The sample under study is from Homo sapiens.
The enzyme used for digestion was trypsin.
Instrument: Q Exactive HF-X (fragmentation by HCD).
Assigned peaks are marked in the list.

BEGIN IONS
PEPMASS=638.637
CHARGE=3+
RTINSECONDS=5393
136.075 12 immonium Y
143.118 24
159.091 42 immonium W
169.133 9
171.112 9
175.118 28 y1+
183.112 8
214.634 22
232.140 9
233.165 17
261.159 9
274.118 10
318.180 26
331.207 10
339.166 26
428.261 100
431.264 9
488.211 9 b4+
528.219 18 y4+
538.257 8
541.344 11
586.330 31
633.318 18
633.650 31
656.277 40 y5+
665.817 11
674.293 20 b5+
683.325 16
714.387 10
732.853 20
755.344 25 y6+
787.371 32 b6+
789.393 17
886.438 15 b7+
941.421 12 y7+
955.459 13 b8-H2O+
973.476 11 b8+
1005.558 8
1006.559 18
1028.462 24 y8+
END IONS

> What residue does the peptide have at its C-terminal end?
It is arginine (R).

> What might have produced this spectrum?
TRDDWLVSWVQSYCR (0.99)